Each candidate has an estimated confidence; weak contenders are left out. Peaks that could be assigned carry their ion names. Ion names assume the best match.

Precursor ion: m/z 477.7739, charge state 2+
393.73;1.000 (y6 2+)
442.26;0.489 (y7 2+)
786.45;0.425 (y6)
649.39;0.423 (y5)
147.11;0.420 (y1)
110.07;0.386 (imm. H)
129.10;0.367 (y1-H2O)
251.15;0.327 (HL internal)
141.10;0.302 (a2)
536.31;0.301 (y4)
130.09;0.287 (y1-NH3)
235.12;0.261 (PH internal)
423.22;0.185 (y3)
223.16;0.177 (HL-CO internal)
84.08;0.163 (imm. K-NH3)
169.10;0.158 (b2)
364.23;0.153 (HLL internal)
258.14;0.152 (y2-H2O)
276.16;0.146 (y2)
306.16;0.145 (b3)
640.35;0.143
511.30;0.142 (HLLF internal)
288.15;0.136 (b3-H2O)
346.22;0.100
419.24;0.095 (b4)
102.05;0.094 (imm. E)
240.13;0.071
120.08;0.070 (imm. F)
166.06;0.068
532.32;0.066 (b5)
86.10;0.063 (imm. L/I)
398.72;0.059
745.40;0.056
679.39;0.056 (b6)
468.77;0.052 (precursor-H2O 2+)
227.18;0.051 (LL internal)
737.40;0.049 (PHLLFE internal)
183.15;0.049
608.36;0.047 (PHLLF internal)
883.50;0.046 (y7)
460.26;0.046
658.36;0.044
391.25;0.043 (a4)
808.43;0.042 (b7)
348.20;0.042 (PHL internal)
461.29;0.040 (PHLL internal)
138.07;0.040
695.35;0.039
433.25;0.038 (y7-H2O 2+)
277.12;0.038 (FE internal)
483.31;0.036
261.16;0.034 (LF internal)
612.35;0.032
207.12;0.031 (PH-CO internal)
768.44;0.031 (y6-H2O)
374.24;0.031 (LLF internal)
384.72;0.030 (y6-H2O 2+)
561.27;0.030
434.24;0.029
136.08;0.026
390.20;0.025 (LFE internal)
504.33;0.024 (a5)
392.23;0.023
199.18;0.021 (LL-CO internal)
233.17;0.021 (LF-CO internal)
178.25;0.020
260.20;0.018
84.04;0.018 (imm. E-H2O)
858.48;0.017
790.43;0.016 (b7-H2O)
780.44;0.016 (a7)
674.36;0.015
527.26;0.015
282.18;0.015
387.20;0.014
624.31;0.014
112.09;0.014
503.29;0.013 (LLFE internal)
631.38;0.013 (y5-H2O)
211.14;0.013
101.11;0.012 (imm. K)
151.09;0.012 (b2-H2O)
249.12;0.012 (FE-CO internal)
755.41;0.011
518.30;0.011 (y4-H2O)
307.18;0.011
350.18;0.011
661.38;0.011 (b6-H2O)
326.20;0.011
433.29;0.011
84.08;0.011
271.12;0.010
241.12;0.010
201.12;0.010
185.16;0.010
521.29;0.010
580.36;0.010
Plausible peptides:
* APHLLFEK: firm, 99%
Calculated monoisotopic mass: 953.5335 Da; Precursor mass error: -0.2 ppm; Backbone bonds with an ion: 7 of 7; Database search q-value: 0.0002; From protein: Methionine--tRNA ligase (metG, A0A2M8TIC0); Protein's organism: Prevotella intermedia; Neutral mass: 953.533 Da

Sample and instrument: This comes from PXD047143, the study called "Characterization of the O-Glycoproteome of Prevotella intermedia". The sample was prepared from Prevotella intermedia ATCC 25611 = DSM 20706. The sample: strain: ATCC 25611. The proteins were cleaved with trypsin. Acquisition was done on Orbitrap Fusion Lumos.